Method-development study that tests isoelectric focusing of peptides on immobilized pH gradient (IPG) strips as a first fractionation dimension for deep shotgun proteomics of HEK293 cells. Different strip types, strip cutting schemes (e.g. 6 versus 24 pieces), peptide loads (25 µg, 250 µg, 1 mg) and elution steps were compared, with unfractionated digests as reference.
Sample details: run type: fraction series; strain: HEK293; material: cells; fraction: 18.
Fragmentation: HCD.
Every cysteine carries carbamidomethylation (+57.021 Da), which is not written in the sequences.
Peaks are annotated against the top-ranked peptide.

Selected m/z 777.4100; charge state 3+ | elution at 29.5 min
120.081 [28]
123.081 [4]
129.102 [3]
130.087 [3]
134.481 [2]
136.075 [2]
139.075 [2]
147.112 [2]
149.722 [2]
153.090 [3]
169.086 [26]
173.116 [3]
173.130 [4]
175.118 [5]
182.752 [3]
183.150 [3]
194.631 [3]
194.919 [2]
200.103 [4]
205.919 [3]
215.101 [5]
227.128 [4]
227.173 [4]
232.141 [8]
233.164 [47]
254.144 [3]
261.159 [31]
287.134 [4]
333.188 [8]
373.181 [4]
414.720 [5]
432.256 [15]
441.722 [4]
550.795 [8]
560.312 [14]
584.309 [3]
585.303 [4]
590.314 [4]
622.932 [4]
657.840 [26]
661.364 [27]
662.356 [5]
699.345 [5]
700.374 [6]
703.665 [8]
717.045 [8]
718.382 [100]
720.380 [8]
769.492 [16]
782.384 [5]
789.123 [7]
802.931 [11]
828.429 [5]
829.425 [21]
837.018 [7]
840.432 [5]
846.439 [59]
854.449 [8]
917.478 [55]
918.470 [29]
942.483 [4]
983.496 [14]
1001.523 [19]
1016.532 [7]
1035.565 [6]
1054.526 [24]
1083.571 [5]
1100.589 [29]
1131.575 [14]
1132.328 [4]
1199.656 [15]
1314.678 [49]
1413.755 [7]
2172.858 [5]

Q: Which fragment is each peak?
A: y1 at 175.12, y2 at 232.14, y3 at 333.19, y4 at 432.26, y5 at 560.31, y6 at 661.36, y7 at 718.38, y8 at 846.44, y9 at 917.48, y10 at 1016.53, y11 at 1131.58, b2 at 261.16, b8 at 854.45, b9 at 1001.52, b10 at 1100.59, b10++ at 550.80, b11 at 1199.66, b12 at 1314.68, b12++ at 657.84, b13 at 1413.76, y7-H2O at 700.37, y8-H2O at 828.43, y8-NH3 at 829.43, y8-H2O++ at 414.72, b9-H2O at 983.50, b10-NH3 at 1083.57, a2 at 233.16, int(AQ) at 200.10, int(VD) at 215.10, int(QGT) at 287.13, F immonium at 120.08

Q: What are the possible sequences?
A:
1) FIANVAHTFVVDVAQGTQVTGR [99%]

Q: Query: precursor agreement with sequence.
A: Theory gives m/z 777.4132; the error is then -4.2 ppm.

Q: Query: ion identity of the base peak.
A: The peak at m/z 718.382 is the ion y7, which here means the last 7 residues (GTQVTGR), charge 1+.

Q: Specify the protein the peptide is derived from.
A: Proliferation-associated protein 2G4 (PA2G4, Q9UQ80), residues 117 to 138.

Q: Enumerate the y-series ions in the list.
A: y1, y2, y3, y4, y5, y6, y7, y8, y9, y10 and y11.